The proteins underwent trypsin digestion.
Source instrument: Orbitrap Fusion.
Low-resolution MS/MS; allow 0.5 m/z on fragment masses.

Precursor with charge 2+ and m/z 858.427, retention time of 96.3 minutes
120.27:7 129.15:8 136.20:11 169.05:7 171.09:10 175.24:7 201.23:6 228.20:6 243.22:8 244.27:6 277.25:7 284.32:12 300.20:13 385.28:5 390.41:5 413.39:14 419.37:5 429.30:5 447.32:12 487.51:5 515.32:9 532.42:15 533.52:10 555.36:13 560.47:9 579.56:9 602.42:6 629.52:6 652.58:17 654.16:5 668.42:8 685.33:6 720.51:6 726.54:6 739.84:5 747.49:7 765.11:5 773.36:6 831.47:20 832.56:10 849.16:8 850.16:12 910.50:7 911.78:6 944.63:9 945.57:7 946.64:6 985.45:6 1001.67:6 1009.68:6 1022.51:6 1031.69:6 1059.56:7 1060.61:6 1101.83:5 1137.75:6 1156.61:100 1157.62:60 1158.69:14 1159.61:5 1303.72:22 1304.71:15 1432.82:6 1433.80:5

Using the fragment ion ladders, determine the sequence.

The uncharged mass of the precursor at m/z 858.427 (2+) is 1714.839 Da.

Reading the y ions from the C-terminus, with water plus a proton (19.018) as the start:
y1 175.24: +156.22 = R
y ion 555.36: +380.12 = residues left unassigned
y ion 668.42: +113.06 = L/I
y ion 831.47: +163.05 = Y
y ion 944.63: +113.16 = L/I
y ion 1059.56: +114.93 = D
y ion 1156.61: +97.05 = P
y ion 1303.72: +147.11 = F
y ion 1432.82: +129.10 = E
What remains between the final y ion and the whole peptide (MH+)? 283.03 = a mass that would fit P + W

b series, N-terminal residue first, counted from a proton (1.007):
b2 171.09: +170.08 = a mass that would fit A + V, or G + L/I
b3 284.32: +113.23 = L/I
b4 413.39: +129.07 = E
b5 560.47: +147.08 = F

Putting the steps together: {170.08}LEFPDLYL{380.12}R. This is not a full sequence. Read L as L or I.

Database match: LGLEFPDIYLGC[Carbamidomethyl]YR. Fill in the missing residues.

LG accounts for the 170.08 gap (calc. 170.106).
GC[Carbamidomethyl]Y accounts for the 380.12 gap (calc. 380.115).
The whole peptide comes to 1714.839 Da, against 1714.839 measured.

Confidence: 0.99
Annotation:
  120.27 immonium F
  136.20 immonium Y
  171.09 b2
  175.24 y1
  284.32 b3
  385.28 a4
  413.39 b4
  532.42 a5
  555.36 y4
  560.47 b5
  629.52 a6
  652.58 y10^2
  668.42 y5
  831.47 y6
  832.56 y6 isotope
  944.63 y7
  945.57 y7 isotope
  1059.56 y8
  1060.61 y8 isotope
  1156.61 y9
  1157.62 y9 isotope
  1303.72 y10
  1304.71 y10 isotope
  1432.82 y11
  1433.80 y11 isotope